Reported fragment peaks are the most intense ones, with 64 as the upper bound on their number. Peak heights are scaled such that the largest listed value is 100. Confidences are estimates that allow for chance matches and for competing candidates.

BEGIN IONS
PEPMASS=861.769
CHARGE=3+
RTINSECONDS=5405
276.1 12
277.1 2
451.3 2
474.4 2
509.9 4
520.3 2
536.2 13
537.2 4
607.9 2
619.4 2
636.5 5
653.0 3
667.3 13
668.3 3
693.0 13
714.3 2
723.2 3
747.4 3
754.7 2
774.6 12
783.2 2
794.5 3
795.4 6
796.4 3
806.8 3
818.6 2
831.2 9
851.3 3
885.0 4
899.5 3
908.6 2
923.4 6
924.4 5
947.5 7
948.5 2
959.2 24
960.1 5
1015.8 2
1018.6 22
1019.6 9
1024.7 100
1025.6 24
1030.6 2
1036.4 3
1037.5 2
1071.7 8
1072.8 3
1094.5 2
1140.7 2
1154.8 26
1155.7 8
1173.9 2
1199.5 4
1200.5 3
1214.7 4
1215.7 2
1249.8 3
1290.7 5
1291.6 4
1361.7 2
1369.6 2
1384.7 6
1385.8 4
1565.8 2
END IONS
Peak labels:
mz,ion
1024.7,b16++
1154.8,b18++
959.2,b15++
1018.6,b7
693.0,b11++
667.3,y5
536.2,y4
276.1,y2
774.6,b12++
831.2,b13++
1019.6,b7 iso1
947.5,b6
1384.7,b11
795.4,y6
923.4,y7
636.5,b10++
1214.7,b9
1385.8,b11 iso1
1199.5,y9
537.2,y4 iso1
668.3,y5 iso1
796.4,y6 iso1
747.4,b4
1036.4,y8
1200.5,y9 iso1
818.6,b5
948.5,b6 iso1
619.4,b3
1215.7,b9 iso1
1369.6,y11
1037.5,y8 iso1
520.3,b2
1565.8,y13
Match: [TMTpro]-SQVQAEAPVGIYLQQMPYPC[Carbamidomethyl] - 99%
Modified residues: a TMTpro tag on the N-terminus and carbamidomethylation on C20
Elemental formula: C109[13C]7H180N26[15N]2O34S2
Calculated mass: 2582.2834 Da
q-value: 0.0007
Source protein: Retinal-specific phospholipid-transporting ATPase ABCA4 (ABCA4, P78363)
Position in protein: 622-641
Organism: Homo sapiens
Cleavage: one end was not made by the enzyme

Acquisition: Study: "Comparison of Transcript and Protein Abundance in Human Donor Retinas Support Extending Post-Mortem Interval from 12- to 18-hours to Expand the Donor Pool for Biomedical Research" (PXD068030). Sampled organism(s): Homo sapiens. Conditions of this sample: material: retina (macular punch inferior to fovea); mixed in multiplex: post-mortem interval 12 h and 18 h, 7 donors; fraction: high pH fraction 26% acetonitrile. Digestion protease: trypsin. Note that the data were acquired on Orbitrap Eclipse with CID fragmentation. The fragment scans are low resolution (about ±0.5 m/z).